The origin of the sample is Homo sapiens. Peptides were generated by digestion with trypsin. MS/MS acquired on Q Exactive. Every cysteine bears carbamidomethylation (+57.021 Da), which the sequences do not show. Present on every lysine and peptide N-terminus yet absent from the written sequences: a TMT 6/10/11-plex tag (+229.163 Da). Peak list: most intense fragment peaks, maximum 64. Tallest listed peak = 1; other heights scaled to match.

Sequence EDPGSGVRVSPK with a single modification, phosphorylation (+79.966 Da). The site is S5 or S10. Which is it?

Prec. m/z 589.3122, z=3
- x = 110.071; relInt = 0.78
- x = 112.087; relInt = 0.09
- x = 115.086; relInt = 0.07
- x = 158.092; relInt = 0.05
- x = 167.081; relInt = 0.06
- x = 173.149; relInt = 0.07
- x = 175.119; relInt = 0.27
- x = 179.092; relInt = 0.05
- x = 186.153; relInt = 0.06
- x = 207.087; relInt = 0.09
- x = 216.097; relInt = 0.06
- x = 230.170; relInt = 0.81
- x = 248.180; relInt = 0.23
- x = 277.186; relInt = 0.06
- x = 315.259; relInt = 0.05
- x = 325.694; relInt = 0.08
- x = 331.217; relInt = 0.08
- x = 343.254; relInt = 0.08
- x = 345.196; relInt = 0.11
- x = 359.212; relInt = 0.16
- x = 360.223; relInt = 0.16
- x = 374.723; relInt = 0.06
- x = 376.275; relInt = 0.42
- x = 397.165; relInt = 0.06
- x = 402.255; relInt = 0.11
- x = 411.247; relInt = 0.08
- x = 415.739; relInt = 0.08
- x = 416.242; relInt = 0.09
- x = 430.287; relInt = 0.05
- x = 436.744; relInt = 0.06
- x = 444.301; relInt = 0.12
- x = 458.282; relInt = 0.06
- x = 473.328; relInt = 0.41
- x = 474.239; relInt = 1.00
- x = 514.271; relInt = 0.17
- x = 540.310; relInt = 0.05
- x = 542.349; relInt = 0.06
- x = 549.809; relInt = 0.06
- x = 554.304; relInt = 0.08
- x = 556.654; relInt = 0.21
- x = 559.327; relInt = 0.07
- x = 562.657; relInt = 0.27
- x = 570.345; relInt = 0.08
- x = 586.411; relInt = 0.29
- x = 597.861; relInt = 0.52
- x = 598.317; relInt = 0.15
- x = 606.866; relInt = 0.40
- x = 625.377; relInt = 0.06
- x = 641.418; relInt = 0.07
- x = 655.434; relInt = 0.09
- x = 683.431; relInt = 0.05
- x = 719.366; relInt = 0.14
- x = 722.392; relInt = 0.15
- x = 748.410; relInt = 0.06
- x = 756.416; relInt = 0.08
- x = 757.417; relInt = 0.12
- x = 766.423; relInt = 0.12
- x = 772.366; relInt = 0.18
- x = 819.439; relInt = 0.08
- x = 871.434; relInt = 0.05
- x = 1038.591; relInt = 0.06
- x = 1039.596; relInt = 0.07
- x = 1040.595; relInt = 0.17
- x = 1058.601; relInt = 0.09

The location is S10: EDPGSGVRVS(ph)PK. Checked against b8++ at 514.271, b6+ at 772.366 and b7+ at 871.434: S10 fits, no fit for S5.

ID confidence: almost certain
Peak labels: [(376.275, "y1+"), (473.328, "y2+"), (598.317, "y9++"), (359.212, "b1+"), (474.239, "b2+"), (772.366, "b6+"), (871.434, "b7+"), (514.271, "b8++"), (542.349, "y3-H3PO4+"), (641.418, "y4-H3PO4+"), (597.861, "y10-H3PO4++"), (331.217, "a1+"), (556.654, "parent-H3PO4+++"), (554.304, "int PGSGVR"), (112.087, "immonium R-NH3"), (230.170, "whole tag")]